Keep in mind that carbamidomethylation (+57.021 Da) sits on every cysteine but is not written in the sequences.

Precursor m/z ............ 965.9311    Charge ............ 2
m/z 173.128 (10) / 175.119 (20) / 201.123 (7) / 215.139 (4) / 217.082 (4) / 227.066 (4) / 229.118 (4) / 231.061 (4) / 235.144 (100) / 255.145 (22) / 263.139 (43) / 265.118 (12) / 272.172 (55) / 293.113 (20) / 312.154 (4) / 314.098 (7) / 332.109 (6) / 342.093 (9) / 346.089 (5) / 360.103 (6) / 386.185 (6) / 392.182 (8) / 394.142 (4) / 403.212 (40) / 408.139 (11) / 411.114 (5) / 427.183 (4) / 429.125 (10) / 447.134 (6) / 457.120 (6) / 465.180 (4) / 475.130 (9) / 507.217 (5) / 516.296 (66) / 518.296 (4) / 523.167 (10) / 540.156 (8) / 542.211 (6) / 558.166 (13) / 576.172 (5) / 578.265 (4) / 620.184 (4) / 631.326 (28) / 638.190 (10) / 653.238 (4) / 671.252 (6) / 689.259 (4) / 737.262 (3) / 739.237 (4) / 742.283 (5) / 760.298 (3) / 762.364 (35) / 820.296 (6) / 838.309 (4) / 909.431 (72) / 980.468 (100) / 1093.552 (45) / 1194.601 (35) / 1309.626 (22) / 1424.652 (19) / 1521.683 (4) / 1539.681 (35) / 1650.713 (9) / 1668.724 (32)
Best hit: VYEDDDTLAFMDIMPR
Conf.: 99%
Other contenders: none close
PTMs: none | Calculated monoisotopic mass: 1929.8489 Da | Explained intensity: 88% | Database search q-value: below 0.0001 | Taxon: Ruegeria pomeroyi
Ion assignments:
- 980.468: y8
- 235.144: a2
- 909.431: y7
- 516.296: y4
- 272.172: y2
- 1093.552: y9
- 263.139: b2
- 403.212: y3
- 1539.681: y13
- 762.364: y6
- 1194.601: y10
- 1668.724: y14
- 631.326: y5
- 255.145: y2-NH3
- 1309.626: y11
- 293.113: YE internal
- 175.119: y1
- 1424.652: y12
- 265.118: YE-CO internal
- 408.139: YED internal
- 523.167: YEDD internal
- 342.093: EDD-H2O internal
- 475.130: EDDD internal
- 1650.713: y14-H2O
- 392.182: b3
- 201.123: DI-CO internal
- 314.098: DDT-H2O internal
- 332.109: DDT internal
- 820.296: b7-H2O
- 447.134: DDDT internal
- 360.103: EDD internal
- 386.185: y3-NH3
- 346.089: DDD internal
- 231.061: DD internal
- 394.142: FMD internal
- 1521.683: y13-H2O
- 838.309: b7
- 217.082: DT internal
- 465.180: AFMD internal
- 215.139: TL internal
- 229.118: DI internal
- 737.262: b6

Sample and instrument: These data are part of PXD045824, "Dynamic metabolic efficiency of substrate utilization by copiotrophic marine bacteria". Organisms in this study: Alteromonas macleodii and Ruegeria pomeroyi DSS-3. Proteolysis: trypsin. The instrument used was Orbitrap Fusion.